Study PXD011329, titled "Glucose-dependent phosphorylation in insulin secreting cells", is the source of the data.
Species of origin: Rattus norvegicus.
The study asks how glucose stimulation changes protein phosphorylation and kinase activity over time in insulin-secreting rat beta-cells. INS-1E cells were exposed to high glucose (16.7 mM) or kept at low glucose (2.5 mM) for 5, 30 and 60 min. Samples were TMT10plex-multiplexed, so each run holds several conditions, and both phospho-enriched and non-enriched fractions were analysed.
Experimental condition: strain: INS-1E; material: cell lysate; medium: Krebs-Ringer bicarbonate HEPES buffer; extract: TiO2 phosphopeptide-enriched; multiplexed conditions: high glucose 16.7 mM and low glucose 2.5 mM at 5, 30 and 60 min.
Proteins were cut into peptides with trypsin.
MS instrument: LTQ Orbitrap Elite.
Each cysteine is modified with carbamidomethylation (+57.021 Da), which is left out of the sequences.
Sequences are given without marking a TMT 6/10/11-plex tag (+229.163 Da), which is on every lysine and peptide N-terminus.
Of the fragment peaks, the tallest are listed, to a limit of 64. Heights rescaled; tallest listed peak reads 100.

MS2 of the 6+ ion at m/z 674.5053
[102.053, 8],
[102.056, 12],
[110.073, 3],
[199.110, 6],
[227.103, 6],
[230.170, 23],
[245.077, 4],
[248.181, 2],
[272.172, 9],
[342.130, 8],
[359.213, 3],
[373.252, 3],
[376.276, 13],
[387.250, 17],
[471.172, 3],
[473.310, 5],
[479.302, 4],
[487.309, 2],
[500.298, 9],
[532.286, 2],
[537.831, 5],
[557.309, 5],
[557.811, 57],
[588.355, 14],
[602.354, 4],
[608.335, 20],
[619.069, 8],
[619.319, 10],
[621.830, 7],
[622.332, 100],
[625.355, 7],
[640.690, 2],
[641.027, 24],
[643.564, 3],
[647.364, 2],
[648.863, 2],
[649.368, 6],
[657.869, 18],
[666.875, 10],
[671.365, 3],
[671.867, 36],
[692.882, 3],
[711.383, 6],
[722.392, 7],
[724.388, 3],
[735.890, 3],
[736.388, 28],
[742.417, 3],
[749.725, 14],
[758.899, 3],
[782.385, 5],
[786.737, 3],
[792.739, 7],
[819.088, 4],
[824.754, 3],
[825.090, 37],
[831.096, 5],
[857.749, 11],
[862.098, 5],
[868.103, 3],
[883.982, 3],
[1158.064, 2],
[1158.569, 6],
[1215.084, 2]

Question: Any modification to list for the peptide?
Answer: Yes, it carries phosphorylation on S16.

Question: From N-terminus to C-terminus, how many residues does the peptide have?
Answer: The peptide is 24 residues long.

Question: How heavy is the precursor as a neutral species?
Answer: The value is 4040.988 Da, the product of (m/z − 1.00728) and 6.

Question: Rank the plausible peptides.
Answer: EGKPEDEVEPEDEEKS(ph)DEEEKPDK (prob. 99%)

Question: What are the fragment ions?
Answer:
- imm. E, 102.056
- internal PE-CO, 199.110
- internal PE, 227.103
- cleaved tag, 230.170
- internal ED, 245.077
- internal PED, 342.130
- b1, 359.213
- y1, 376.276
- b3 2+, 387.250
- internal PEDE, 471.172
- y4 2+, 473.310
- internal EK, 487.309
- b5 2+, 500.298
- y5 2+, 537.831
- b6 2+, 557.811
- y3, 588.355
- y6 2+, 602.354
- b7 2+, 622.332
- y7-H2O 2+, 657.869
- y7 2+, 666.875
- b8 2+, 671.867
- y8 2+, 724.388
- b9 2+, 736.388
- y9-H3PO4 2+, 758.899
- y13 3+, 782.385
- y15 3+, 857.749